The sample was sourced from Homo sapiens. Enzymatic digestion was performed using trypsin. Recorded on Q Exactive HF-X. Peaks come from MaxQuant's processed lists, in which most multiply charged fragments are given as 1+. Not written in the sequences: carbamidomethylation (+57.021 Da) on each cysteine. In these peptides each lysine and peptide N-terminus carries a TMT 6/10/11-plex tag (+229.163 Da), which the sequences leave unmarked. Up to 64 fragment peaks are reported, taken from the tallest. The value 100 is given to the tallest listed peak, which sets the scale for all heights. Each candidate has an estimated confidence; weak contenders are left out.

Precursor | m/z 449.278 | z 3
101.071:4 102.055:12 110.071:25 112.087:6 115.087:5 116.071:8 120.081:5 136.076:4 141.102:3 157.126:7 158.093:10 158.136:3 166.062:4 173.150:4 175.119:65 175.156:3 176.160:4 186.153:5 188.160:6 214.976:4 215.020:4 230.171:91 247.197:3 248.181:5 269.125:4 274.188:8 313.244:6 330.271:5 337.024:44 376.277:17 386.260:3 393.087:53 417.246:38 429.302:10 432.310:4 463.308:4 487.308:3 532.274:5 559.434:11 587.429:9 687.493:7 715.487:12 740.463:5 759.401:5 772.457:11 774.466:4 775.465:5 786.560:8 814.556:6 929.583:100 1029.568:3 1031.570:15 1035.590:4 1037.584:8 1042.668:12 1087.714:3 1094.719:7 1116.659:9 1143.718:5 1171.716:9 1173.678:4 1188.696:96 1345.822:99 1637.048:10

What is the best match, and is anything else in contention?
* KQVDLER (confidence 0.98)

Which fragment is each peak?
immonium Q = 101.071, immonium E = 102.055, immonium R-NH3 = 112.087, y1-NH3 = 158.093, y1 = 175.119, tag ion = 230.171, y3 = 417.246, y4 = 532.274, a1 = 559.434, b1 = 587.429, a2 = 687.493, b2 = 715.487, y6 = 759.401, a3 = 786.560, b3 = 814.556, b4 = 929.583, b5 = 1042.668, a6 = 1143.718, b6 = 1171.716, prec = 1345.822